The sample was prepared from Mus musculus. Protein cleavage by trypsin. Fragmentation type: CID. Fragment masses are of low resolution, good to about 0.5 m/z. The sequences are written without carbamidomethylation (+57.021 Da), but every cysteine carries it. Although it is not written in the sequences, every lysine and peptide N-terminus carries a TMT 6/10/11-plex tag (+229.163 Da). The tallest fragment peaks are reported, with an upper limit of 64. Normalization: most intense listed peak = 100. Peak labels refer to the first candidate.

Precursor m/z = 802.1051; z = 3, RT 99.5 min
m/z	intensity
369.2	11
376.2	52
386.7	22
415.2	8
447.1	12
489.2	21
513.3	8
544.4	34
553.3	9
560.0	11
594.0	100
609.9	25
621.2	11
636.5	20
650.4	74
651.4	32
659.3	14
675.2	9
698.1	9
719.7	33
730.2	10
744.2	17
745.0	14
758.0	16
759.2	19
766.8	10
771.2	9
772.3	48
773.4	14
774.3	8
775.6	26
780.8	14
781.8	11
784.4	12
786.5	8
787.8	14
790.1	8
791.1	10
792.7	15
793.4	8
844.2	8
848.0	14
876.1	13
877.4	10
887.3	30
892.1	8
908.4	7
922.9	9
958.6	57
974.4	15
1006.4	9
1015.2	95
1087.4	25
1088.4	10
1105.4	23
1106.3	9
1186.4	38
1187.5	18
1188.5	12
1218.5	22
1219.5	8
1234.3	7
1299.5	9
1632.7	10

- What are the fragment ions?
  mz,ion
376.2,y1 +K
489.2,y2 +L
675.2,y4 +DA
887.3,y6 +DP
1105.4,y7 +W[Dioxidation]
553.3,y7++
1218.5,y8 +I
609.9,y8++
659.3,y9++ +V
513.3,b3 +IAV
974.4,b8
544.4,b9++ +L
1186.4,b10 +V
594.0,b10++
650.4,b11++ +I
759.2,b12++ +W[Dioxidation]
922.9,b15++ +DPD
958.6,b16++ +A
1015.2,b17++ +L
386.7,y5++ or b6++
772.3,y5 or b6
1087.4,b9 or y7-H2O
1299.5,b11 or y9-H2O
1632.7,y12 or b13
1106.3,y7 13C
1187.5,b10 13C
1219.5,y8 13C

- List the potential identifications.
  IAVGSDSDLVIW[Dioxidation]DPDALK
Assignment confidence: highly likely

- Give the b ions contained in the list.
  b3, b8, b9, b10, b11, b12, b15, b16 and b17.

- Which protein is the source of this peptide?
  Dihydropyrimidinase-related protein 3 (Dpysl3, Q62188), residues 401 to 418.